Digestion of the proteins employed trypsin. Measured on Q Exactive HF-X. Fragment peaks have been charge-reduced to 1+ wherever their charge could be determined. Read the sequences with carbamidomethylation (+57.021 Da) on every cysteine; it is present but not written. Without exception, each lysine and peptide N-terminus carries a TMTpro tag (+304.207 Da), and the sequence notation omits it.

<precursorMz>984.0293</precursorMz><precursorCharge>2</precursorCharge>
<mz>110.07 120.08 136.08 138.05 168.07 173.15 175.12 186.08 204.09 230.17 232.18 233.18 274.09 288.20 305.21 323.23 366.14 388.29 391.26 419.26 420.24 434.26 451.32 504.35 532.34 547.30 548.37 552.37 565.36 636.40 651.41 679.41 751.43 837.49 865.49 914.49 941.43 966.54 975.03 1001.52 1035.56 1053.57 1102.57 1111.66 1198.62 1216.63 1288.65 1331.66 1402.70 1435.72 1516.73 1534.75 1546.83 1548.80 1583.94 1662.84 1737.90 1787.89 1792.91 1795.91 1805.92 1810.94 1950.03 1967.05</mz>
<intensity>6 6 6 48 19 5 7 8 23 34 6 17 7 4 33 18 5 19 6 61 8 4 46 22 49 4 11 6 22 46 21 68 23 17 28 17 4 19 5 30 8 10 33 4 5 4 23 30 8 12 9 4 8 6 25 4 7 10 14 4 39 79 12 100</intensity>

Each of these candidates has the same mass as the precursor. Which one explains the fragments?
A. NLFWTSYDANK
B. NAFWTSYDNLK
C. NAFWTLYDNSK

It's A: NLFWTSYDANK. Tally of matched b and y ions: 20 for A, 4 for B and 4 for C.

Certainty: 99%
Fragment annotation: {"y(1)": 451.32, "y(2)": 565.36, "y(3)": 636.40, "y(4)": 751.43, "y(5)": 914.49, "y(6)": 1001.52, "y(7)": 1102.57, "y(8)": 1288.65, "y(9)": 1435.72, "y(10)": 1548.80, "b(1)": 419.26, "b(2)": 532.34, "b(3)": 679.41, "b(4)": 865.49, "b(5)": 966.54, "b(6)": 1053.57, "b(7)": 1216.63, "b(8)": 1331.66, "b(9)": 1402.70, "b(10)": 1516.73, "b(6)-H2O": 1035.56, "b(7)-H2O": 1198.62, "a(1)": 391.26, "a(2)": 504.35, "a(3)": 651.41, "a(4)": 837.49, "precursor-H2O++": 975.03, "precursor": 1967.05, "imm(F)": 120.08, "imm(Y)": 136.08, "tag ion": 305.21}